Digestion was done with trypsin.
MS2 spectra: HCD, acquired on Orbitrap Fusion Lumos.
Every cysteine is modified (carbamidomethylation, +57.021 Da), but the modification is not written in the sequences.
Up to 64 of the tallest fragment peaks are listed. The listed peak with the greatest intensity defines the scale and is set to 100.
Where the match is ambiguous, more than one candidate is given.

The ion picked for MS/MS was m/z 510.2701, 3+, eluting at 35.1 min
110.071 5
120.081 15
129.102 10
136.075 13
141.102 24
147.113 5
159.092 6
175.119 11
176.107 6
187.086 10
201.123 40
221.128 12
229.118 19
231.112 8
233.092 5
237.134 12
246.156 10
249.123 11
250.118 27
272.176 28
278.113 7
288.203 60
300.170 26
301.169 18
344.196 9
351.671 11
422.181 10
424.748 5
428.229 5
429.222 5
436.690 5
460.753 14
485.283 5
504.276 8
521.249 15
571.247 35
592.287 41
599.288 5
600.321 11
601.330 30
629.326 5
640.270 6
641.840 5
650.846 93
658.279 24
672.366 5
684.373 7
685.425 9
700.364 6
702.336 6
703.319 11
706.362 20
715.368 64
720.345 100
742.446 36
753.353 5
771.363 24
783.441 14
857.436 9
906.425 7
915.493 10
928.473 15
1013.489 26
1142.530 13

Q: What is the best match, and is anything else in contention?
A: VETLREEAPTDLR, 99%

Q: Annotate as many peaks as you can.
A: y1 (175.119); y2 (288.203); y4 (504.276); y5 (601.330); y5++ (301.169); y6 (672.366); y10++ (600.321); y11++ (650.846); y12++ (715.368); b2 (229.118); b7 (857.436); b7++ (429.222); b8 (928.473); y11-H2O++ (641.840); y12-H2O++ (706.362); a2 (201.123)

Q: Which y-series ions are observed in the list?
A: y1, y2, y4, y5, y6, y10, y11 and y12.

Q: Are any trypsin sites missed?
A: n = 1; after R5.

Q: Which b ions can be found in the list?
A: b2, b7 and b8.

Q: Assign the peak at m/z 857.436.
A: It is b7 at m/z 857.436: the first 7 residues (VETLREE), charge 1+.